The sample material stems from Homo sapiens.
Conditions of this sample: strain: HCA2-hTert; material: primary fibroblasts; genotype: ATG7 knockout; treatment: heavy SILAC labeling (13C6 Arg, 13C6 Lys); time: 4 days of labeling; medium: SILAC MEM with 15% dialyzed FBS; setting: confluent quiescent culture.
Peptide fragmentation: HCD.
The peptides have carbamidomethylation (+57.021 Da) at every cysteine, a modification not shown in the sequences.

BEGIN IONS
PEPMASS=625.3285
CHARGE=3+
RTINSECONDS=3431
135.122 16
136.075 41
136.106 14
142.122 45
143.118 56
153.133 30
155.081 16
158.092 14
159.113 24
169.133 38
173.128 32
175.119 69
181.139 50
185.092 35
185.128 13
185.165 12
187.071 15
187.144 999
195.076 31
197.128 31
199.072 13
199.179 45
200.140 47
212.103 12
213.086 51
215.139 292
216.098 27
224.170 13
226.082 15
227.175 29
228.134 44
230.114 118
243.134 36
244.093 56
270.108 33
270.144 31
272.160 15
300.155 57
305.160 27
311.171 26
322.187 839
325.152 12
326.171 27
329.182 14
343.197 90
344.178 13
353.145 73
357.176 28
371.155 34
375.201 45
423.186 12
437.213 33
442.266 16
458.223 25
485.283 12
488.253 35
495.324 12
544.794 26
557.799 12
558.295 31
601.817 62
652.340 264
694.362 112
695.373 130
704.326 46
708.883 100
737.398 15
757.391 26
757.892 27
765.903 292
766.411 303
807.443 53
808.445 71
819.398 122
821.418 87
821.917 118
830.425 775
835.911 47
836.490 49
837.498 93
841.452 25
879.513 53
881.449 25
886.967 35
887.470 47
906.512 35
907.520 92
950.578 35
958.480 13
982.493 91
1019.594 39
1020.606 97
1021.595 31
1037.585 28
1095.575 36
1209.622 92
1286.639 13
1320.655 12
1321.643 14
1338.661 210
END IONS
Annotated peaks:
175.119 y1
322.187 y2
437.213 y3
819.398 y7
488.253 y8^2
544.794 y9^2
601.817 y10^2
652.340 y11^2
708.883 y12^2
765.903 y13^2
830.425 y14^2
886.967 y15^2
215.139 b2
344.178 b3
458.223 b4
158.092 y1-17
305.160 y2-17
958.480 y8-17
1286.639 y11-17
757.391 y13-17^2
821.418 y14-18^2
821.917 y14-17^2
197.128 b2-18
326.171 b3-18
187.144 a2
187.071 internal-GE
200.140 internal-NI-28
216.098 internal-TN
226.082 internal-EN-18
228.134 internal-NI
243.134 internal-LE
244.093 internal-EN
311.171 internal-NIT-18
329.182 internal-NIT
357.176 internal-LEN
442.266 internal-ITNL
485.283 internal-TNLR
757.892 y13-17^2 isotope
766.411 y13^2 isotope
887.470 y15^2 isotope
Proposed peptide: TLENITNLRPVGEDFR, 99%
Modified residues: none
Mass error: -3.0 ppm
Backbone bonds with an ion: 12 of 15
Protein: CXXC motif containing zinc binding protein (CZIB, Q9NWV4)
Neutral mass: 1872.964 Da
Residues the ladder does not order: P10-E13